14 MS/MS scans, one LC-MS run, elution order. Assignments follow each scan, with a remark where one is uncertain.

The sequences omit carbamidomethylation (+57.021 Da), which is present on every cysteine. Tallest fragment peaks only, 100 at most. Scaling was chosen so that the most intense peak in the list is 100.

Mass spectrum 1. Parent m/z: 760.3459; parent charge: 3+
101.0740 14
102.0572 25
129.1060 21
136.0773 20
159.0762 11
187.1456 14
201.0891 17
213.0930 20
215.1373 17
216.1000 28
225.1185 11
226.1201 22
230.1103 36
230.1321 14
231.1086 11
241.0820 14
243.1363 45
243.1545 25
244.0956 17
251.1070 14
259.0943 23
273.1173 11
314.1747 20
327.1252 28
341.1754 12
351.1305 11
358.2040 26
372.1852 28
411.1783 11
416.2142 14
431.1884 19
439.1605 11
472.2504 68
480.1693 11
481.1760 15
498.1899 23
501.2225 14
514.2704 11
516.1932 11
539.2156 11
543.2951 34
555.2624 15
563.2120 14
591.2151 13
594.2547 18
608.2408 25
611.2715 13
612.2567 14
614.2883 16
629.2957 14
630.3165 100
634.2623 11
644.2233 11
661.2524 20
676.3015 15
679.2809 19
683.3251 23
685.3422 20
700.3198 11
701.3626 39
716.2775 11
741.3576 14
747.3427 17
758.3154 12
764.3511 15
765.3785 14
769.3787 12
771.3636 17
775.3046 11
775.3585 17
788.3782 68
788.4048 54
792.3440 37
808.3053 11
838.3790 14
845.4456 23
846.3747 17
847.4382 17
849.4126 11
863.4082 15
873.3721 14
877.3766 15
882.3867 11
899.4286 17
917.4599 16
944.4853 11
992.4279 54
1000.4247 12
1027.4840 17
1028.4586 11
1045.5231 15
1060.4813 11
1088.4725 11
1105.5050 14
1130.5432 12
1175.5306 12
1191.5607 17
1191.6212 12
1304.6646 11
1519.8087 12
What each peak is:
y2 +PN	230.1103
y3 +K	358.2040
y4 +N	472.2504
y5 +A	543.2951
y6 +S	630.3165
y7 +A	701.3626
y8 +S	788.3782
b2 +YS	251.1070
b4 +ND	480.1693
b6 +GA	608.2408
b7 +A	679.2809
b8 +L	792.3440
b10 +AE	992.4279
b11 +L	1105.5050
y3-NH3	341.1754
y8-NH3	771.3636
y9-NH3	899.4286
y10-H2O	1027.4840
y10-NH3	1028.4586
y13-NH3++	700.3198
y17-NH3++	863.4082
b6-NH3	591.2151
b7-H2O	661.2524
b9-NH3	846.3747
b11-NH3	1088.4725
a8	764.3511
int. SAN	273.1173
Imm-Y	136.0773
Shortlist:
* YSNDGAALAELEEQSASANKPN (0.99)
Theoretical neutral mass: 2278.0349 Da
Bonds covered: 14 of 21
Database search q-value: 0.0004

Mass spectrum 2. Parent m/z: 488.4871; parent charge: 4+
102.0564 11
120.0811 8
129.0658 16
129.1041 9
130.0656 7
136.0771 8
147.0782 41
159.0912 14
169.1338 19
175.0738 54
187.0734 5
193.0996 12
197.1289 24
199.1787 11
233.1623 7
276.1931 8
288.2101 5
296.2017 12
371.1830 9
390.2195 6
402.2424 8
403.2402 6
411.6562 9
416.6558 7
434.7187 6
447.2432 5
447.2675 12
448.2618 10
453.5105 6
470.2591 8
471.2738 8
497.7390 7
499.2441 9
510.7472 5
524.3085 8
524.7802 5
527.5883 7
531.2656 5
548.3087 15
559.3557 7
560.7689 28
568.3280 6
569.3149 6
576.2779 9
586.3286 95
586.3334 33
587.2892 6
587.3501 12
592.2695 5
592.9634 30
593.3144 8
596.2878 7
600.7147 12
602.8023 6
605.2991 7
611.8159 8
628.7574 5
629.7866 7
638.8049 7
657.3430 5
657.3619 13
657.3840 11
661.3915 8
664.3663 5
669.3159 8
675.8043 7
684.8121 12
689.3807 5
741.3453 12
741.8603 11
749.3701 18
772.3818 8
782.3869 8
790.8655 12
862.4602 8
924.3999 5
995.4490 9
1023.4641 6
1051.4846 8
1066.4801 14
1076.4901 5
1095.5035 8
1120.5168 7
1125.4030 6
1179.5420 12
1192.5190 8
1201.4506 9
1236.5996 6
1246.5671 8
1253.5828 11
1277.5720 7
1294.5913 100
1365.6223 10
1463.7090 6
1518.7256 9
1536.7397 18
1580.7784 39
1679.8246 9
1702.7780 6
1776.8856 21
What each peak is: no ion series assigned
Shortlist: unassigned

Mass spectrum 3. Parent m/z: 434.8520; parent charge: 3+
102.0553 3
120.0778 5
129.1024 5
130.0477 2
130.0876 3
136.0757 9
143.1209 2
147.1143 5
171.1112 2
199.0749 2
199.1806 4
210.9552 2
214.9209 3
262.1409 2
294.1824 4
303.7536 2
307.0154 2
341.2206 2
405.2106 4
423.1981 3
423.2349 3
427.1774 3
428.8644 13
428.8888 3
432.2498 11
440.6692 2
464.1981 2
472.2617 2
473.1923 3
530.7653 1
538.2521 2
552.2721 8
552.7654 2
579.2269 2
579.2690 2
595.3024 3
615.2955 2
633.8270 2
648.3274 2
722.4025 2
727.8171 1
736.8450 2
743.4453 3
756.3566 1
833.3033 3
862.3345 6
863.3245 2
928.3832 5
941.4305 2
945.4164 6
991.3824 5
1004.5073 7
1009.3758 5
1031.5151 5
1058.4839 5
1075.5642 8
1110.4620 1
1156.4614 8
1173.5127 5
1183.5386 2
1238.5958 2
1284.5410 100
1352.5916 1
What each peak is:
y1 +K	147.1143
y2 +F	294.1824
y8	945.4164
y9 +I	1058.4839
y10 +D	1173.5127
b9	1009.3758
b10 +F	1156.4614
y1-H2O	129.1024
y1-NH3	130.0876
y3-H2O	405.2106
y8-NH3	928.3832
y8-H2O++	464.1981
b8-H2O	862.3345
b8-NH3	863.3245
b9-H2O	991.3824
a1	102.0553
Shortlist:
* EDIANLADEFK, carrying a calcium ion in place of two protons (+37.947 Da) at an undetermined site (0.90)

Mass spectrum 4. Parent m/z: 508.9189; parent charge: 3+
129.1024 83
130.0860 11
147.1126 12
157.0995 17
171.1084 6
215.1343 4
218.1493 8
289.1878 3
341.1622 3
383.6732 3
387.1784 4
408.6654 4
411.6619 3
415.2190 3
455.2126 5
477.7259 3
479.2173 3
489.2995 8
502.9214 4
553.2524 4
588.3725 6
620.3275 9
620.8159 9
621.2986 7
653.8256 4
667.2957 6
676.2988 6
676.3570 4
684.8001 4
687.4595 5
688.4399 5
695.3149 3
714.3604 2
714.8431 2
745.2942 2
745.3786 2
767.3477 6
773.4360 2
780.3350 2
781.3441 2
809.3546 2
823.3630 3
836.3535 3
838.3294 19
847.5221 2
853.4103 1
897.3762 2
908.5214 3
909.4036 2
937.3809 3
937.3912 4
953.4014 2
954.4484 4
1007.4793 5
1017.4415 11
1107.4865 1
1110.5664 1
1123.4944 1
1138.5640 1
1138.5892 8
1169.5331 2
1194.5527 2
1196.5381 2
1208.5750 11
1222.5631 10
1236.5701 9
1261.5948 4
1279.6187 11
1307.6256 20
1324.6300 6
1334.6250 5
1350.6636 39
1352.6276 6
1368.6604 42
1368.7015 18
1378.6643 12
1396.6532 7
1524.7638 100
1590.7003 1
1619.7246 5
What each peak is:
y1 +K	147.1126
y2 +A	218.1493
y3 +A	289.1878
y5 +SL	489.2995
y6 +V	588.3725
y9 +ND[Cation:Ca]V	954.4484
y9++	477.7259
y11 +IA	1138.5892
y12++ +T	620.3275
y13 +E	1368.6604
b2 +GV	157.0995
b8	838.3294
b9 +V	937.3912
b11 +VS	1123.4944
b12 +L	1236.5701
b13 +A	1307.6256
b14 +A	1378.6643
y1-NH3	130.0860
y10-H2O	1007.4793
y13-H2O	1350.6636
a2	129.1024
a9	909.4036
a13	1279.6187
parent-H2O+++	502.9214
parent	1524.7638
int. ETIA	415.2190
Shortlist:
* GVETIANDVVSLAAK with a calcium ion in place of two protons (+37.947 Da); the site is not settled (0.90)

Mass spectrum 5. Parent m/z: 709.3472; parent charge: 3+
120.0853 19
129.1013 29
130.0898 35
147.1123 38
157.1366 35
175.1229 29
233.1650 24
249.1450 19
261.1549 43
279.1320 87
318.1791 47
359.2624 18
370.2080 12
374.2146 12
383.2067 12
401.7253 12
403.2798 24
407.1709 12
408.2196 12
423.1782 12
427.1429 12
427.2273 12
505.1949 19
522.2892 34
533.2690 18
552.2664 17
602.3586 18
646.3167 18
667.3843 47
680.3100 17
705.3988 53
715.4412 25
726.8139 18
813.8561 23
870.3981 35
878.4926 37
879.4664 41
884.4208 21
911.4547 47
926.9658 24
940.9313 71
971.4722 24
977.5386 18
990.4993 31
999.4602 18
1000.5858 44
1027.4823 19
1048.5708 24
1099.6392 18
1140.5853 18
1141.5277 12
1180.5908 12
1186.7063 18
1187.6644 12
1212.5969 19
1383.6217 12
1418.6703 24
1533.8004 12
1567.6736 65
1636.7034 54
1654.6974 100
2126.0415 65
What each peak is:
y1 +K	147.1123
y3 +LV	359.2624
y17++	971.4722
b14	1567.6736
b15 +S	1654.6974
y1-H2O	129.1013
b15-H2O	1636.7034
a2	157.1366
parent	2126.0415
Shortlist:
* AILQQLGLNSTCDDSILVK and a calcium ion in place of two protons (+37.947 Da), position not fixed by the fragments (0.30)
* anything else (0.70)

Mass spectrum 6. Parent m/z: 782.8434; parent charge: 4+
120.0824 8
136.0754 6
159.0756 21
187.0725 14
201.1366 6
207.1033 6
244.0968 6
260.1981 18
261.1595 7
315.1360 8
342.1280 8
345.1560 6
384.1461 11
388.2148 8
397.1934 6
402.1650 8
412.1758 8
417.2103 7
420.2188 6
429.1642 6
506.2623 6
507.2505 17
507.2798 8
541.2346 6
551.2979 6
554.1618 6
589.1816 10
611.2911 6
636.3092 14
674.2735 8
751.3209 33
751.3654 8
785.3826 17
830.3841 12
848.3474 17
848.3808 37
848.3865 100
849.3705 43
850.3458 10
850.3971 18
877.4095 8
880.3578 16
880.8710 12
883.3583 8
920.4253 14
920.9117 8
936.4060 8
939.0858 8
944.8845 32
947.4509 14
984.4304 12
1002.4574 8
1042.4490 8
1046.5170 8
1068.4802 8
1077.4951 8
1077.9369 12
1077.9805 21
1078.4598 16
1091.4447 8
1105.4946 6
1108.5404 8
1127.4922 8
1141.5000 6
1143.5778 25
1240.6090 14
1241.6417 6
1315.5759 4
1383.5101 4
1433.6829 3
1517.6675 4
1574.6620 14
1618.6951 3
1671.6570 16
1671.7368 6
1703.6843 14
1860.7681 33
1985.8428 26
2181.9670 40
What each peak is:
y2 +LK	260.1981
y4 +SC	507.2505
y5 +E	636.3092
y6 +D	751.3209
y7 +P	848.3865
y8 +V	947.4509
y9 +V	1046.5170
y10 +P	1143.5778
y11 +P	1240.6090
y20++	1105.4946
b2 +DA	187.0725
b3 +Q	315.1360
b4 +S	402.1650
b8	848.3808
b11 +AGT	1077.4951
b19	1985.8428
b21 +PV	2181.9670
y14-H2O	1574.6620
y15-H2O	1671.7368
y19-NH3++	1068.4802
b4-H2O	384.1461
b8-H2O	830.3841
a2	159.0756
int. PDES	429.1642
Imm-F	120.0824
Shortlist:
* DAQSFVEAAGTTNFPANEPPVVPDESCLK, carrying a calcium ion in place of two protons (+37.947 Da) at an undetermined site (0.90)

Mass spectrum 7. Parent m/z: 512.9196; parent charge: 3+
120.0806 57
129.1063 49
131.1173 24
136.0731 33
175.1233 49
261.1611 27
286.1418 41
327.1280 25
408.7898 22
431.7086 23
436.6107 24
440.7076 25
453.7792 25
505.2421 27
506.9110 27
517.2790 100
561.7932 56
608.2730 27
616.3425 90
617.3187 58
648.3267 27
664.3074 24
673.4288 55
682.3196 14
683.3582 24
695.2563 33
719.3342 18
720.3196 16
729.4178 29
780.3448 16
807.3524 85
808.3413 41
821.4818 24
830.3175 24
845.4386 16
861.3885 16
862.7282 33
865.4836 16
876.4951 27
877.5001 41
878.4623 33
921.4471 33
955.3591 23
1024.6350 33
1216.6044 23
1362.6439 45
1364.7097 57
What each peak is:
y4	517.2790
y5 +V	616.3425
y6 +I	729.4178
y9++ +LE[Cation:Ca]I	561.7932
y11 +LE	1364.7097
b3 +GDL	286.1418
b6 +ELE[Cation:Ca]	695.2563
b7 +I	808.3413
b12	1362.6439
y10-H2O++	617.3187
a7	780.3448
Shortlist:
* GDLELEIIVLNDR with a calcium ion in place of two protons (+37.947 Da) (unlocalised) (0.90)

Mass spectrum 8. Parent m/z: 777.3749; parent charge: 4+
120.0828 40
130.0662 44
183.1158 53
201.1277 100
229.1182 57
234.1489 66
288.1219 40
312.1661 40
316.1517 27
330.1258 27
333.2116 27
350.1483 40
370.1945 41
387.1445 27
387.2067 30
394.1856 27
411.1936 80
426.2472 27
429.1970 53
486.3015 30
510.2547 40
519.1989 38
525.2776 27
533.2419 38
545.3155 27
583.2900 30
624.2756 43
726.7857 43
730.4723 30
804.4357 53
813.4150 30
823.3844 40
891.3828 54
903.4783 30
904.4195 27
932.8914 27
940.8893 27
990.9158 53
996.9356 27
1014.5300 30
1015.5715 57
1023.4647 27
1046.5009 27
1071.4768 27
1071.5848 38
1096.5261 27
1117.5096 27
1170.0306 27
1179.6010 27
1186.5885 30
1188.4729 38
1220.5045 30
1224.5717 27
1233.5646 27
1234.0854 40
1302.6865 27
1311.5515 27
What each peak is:
y2 +SK	234.1489
y3 +V	333.2116
y8	804.4357
y18++	903.4783
y23++	1233.5646
b2 +EV	229.1182
b4 +EA	429.1970
b8	891.3828
b10 +HC	1188.4729
y23-H2O++	1224.5717
b4-H2O	411.1936
b5-H2O	510.2547
Imm-F	120.0828
Shortlist:
* EVEAVIPDHCIFASNTSALPISEIAAVSK + a calcium ion in place of two protons (+37.947 Da) (site open) (0.40)
* anything else (0.60)

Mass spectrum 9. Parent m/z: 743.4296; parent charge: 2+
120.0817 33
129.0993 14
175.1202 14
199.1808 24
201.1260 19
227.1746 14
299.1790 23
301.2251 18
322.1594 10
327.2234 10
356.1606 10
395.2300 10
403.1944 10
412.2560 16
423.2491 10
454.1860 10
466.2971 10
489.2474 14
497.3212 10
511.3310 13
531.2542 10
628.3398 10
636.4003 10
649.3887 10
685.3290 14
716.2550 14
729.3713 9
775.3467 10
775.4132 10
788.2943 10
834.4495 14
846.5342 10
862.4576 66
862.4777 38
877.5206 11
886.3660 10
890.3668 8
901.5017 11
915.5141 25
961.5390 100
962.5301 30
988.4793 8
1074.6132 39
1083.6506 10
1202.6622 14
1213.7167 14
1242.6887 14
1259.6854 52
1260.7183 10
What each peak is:
y1 +R	175.1202
y8	862.4576
y9 +V	961.5390
y10 +I	1074.6132
y11 +Q	1202.6622
y12 +G	1259.6854
b2 +LI	227.1746
b4 +GQ	412.2560
y12-NH3	1242.6887
b4-NH3	395.2300
a2	199.1808
Shortlist:
* LIGQIVS[Formyl]SITASLR (0.25)
* LIGQIVSS[Formyl]ITASLR (0.25)
* LIGQIVSSITAS[Formyl]LR (0.25)
* LIGQIVSSIT[Formyl]ASLR (0.10)

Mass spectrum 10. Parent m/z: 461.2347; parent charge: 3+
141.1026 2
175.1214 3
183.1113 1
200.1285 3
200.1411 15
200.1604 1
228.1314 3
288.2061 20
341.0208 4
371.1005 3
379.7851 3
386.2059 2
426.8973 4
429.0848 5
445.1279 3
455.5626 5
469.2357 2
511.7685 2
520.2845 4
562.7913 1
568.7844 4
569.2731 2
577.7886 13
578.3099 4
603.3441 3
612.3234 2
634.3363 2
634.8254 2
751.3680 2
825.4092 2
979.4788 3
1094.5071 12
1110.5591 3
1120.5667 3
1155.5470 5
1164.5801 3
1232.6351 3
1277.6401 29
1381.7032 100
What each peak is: no ion series assigned
Shortlist: unknown

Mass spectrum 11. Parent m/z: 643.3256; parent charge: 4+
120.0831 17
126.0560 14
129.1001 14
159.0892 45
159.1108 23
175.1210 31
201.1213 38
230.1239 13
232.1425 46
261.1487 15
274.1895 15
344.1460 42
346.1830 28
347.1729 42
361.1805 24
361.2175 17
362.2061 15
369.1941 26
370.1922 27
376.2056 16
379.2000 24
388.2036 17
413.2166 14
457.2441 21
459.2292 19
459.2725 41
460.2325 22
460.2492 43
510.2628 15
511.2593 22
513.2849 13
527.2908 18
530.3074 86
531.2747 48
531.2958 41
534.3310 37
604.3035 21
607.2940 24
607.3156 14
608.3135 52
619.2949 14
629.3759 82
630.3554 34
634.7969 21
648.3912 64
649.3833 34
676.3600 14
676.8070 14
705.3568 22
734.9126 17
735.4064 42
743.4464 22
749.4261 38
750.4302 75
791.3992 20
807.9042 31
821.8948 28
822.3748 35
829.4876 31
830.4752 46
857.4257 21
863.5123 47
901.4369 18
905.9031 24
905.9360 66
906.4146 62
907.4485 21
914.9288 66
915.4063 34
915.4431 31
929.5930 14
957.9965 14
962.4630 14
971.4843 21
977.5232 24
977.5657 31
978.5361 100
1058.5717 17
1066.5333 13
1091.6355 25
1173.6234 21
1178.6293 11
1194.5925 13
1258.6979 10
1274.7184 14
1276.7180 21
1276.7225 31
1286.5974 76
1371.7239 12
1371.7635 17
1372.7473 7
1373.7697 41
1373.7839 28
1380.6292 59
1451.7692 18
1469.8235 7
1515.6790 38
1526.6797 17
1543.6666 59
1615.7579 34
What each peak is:
y1 +R	175.1210
y2 +G	232.1425
y3 +N	346.1830
y4 +L	459.2725
y5 +A	530.3074
y6 +V	629.3759
y8 +SI	829.4876
y16++	857.4257
b6	630.3554
b13	1380.6292
b14 +Y	1543.6666
y5-NH3	513.2849
y18-NH3++	962.4630
b14-NH3	1526.6797
Shortlist:
* NSITLTNLTPGTEYVVSIVALNGR + a calcium ion in place of two protons (+37.947 Da) (site open) (0.40)
* anything else (0.60)

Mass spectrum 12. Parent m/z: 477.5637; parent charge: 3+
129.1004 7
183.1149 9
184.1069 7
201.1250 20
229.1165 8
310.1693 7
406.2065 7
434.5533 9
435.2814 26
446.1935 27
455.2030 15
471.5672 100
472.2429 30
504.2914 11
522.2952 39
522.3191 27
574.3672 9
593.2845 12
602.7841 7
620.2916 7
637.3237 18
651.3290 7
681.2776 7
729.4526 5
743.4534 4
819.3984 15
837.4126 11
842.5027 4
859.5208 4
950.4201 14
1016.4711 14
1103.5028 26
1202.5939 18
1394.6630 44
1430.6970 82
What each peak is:
y4	522.2952
y5 +D	637.3237
y8 +D[Cation:K]LI	1016.4711
y9 +S	1103.5028
y11++ +VV	651.3290
y11+++	434.5533
b2 +EV	229.1165
b6	681.2776
y4-H2O	504.2914
y5-NH3	620.2916
b3-H2O	310.1693
a2	201.1250
parent-H2O+++	471.5672
Shortlist:
* EVVSDLIDSFLR with a potassium ion in place of a proton (+37.956 Da); the site is not settled (0.90)

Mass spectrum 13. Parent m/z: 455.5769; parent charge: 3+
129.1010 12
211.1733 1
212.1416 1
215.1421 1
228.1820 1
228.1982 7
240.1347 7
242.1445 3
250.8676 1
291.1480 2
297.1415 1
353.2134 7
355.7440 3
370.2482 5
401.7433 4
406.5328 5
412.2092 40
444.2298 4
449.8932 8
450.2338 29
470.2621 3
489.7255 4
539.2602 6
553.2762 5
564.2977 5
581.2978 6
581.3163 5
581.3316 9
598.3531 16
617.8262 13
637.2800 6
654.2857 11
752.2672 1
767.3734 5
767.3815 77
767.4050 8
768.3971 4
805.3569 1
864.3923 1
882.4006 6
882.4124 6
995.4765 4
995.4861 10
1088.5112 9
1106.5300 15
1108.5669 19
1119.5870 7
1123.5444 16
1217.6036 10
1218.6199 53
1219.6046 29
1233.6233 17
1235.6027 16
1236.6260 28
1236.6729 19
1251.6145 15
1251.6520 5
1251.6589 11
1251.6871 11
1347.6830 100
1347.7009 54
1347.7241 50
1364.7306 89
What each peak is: no ion series assigned
Shortlist: no confident match

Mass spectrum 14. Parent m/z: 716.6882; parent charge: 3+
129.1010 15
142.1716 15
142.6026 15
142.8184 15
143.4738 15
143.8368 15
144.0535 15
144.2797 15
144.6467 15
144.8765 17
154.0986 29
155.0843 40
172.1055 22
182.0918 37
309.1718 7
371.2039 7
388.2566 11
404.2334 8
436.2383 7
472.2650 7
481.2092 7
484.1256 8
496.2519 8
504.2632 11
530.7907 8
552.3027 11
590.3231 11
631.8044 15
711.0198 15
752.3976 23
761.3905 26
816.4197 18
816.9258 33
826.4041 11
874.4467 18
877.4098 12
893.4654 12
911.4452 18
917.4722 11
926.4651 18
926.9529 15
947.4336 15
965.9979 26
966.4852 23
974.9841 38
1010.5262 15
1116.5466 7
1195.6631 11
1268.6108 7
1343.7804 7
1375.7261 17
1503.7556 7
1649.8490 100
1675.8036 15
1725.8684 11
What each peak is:
y3 +LQK	388.2566
y14	1649.8490
y16++ +SD	926.4651
y17++ +P	974.9841
y18++ +A	1010.5262
y1-H2O	129.1010
y14-H2O++	816.4197
y14-NH3++	816.9258
y15-NH3++	874.4467
y16-H2O++	917.4722
y17-H2O++	965.9979
y17-NH3++	966.4852
b2-H2O	182.0918
b5-H2O	481.2092
b14-NH3	1503.7556
a2	172.1055
parent-NH3+++	711.0198
Shortlist:
* QAPSDPVSVLNWLLSDLQK with a calcium ion in place of two protons (+37.947 Da) (unlocalised) (0.25)
* anything else (0.75)

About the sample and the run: Species in the dataset: Pan troglodytes and Pongo pygmaeus. The sample: material: sperm cells. Proteolytic enzyme: trypsin. Mass spectrometer used: Orbitrap Fusion.